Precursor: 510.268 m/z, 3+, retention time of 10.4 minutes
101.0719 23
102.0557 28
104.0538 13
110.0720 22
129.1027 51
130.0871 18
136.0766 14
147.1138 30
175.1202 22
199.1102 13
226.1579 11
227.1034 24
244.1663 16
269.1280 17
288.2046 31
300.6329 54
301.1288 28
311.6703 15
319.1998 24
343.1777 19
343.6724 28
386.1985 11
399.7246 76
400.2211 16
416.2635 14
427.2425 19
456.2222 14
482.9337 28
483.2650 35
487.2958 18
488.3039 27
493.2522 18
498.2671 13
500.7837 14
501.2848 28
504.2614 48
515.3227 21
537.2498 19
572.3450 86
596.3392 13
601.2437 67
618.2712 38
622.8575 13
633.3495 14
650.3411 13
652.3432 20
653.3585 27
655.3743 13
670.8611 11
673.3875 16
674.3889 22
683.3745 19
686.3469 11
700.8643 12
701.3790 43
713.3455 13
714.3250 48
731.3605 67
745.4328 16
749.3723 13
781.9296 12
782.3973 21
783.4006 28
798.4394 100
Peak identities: 147.1138: y(1), 319.1998: y(3), 515.3227: y(5), 572.3450: y(6), 798.4394: y(8), 399.7246: y(8)++, 700.8643: y(13)++, 618.2712: b(5), 731.3605: b(6), 129.1027: y(1)-H2O, 130.0871: y(1)-NH3, 683.3745: y(7)-H2O, 601.2437: b(5)-NH3, 300.6329: b(5)-H2O++, 301.1288: b(5)-NH3++, 713.3455: b(6)-H2O, 714.3250: b(6)-NH3, 101.0719: a(1), 504.2614: precursor-H2O+++, 199.1102: int. PE-CO, 227.1034: int. PE, 102.0557: imm. E, 104.0538: imm. M
Assignment: QAM[+15.9949]RDIPEGPVTAK - confident
Modified residues: oxidation on M3
Formula: C64H109N19O22S
Calculated monoisotopic mass: 1527.7715 Da
Bond coverage: 7 of 13
From protein: NADH-quinone oxidoreductase subunit D (nuoD, A0A8S0X0P8)
Observed mass: 1527.782 Da

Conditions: Sample origin: Acididesulfobacillus acetoxydans. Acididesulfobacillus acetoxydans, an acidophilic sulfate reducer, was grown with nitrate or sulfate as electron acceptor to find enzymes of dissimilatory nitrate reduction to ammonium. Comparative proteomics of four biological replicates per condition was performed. Recorded for this sample: strain: DSM 29876; material: cells; medium: anoxic basal medium with glycerol and yeast extract; time: mid-exponential phase; treatment: sulfate as electron acceptor (20 mM sulfate). The proteins underwent trypsin digestion. Fragmentation: HCD; instrument: Orbitrap Exploris 480.